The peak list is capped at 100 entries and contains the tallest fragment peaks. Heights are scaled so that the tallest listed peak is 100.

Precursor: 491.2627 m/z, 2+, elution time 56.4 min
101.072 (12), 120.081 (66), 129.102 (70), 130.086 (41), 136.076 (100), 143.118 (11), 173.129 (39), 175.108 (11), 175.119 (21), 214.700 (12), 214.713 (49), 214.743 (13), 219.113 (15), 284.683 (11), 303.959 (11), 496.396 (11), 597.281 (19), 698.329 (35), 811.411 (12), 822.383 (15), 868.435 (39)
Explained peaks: 175.119 y1 +R, 597.281 y4 +VC(cam)Y, 698.329 y5 +T, 811.411 y6 +L, 868.435 y7 +G, 143.118 a2, 136.076 imm Y
Candidate: LGLTVC(cam)YR
Estimated probability: 99%
Monoisotopic mass: 980.5113 Da | Explained intensity: 39% | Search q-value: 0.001 | Observed mass: 980.511 Da

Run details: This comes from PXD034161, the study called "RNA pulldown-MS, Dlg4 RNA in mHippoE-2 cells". The sample is from Mus musculus. The digest was prepared with trypsin. The instrument was Q Exactive HF.